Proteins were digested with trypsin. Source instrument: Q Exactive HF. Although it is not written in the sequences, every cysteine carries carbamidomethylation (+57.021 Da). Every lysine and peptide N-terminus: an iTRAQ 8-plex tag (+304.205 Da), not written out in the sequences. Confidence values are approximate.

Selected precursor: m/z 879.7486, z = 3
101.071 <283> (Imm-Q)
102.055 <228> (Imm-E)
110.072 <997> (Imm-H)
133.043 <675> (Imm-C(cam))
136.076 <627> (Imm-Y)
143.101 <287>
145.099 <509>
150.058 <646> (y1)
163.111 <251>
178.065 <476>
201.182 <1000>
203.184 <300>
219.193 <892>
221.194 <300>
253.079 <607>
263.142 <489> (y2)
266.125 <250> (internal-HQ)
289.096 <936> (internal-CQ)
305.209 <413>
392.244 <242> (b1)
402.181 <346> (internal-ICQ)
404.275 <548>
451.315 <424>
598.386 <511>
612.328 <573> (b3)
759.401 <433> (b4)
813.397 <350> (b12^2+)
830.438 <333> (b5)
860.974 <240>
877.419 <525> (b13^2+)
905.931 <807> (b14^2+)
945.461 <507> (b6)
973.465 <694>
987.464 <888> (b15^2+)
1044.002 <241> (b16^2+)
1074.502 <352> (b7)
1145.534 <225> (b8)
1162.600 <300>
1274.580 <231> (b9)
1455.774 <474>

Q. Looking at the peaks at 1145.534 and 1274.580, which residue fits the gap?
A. It works out to 129.046, which fits glutamate (E) (residue mass 129.043).

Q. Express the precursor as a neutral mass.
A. M = (m/z − 1.00728) × 3 = 2636.224 Da.

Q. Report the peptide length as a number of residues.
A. Number of residues: 20.

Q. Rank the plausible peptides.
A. SGYFADEAETIHQGYICQLM
Estimated confidence: secure